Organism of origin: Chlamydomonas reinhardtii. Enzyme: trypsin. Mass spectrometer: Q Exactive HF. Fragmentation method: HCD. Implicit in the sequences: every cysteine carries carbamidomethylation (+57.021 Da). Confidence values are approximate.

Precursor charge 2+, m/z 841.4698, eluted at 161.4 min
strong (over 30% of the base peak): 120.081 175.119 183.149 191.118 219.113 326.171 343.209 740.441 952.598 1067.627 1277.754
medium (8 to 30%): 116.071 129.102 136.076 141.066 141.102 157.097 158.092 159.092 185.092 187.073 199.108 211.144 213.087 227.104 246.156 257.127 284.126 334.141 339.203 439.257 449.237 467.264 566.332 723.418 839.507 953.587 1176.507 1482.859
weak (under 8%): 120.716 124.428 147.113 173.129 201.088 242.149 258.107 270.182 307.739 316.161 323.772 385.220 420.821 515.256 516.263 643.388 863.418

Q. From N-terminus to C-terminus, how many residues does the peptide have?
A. It has 15 residues.

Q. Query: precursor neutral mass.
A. The calculation (m/z − 1.00728) × 2 returns 1680.925 Da.

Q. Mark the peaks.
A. 175.119 [y1], 643.388 [y5], 740.441 [y6], 839.507 [y7], 952.598 [y8], 1067.627 [y9], 1277.754 [y11], 219.113 [b2], 158.092 [y1-NH3], 385.220 [y3-NH3], 723.418 [y6-NH3], 191.118 [a2], 183.149 [internal PI-CO], 185.092 [internal DP-CO], 187.073 [internal AD], 211.144 [internal PI], 213.087 [internal DP], 242.149 [internal LQ], 257.127 [internal QQ], 284.126 [internal ADP], 326.171 [internal DPI], 334.141 [internal FAD], 339.203 [internal PLQ], 439.257 [internal PIDL], 467.264 [internal PLQQ], 566.332 [internal PLQQV], 120.081 [imm F]

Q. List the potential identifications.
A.
  AFADPIDLVPLQQVR (almost certain, 99%)

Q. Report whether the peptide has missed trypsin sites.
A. No missed sites.

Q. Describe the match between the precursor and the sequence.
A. With a calculated m/z of 841.4672, the error comes to +3.1 ppm.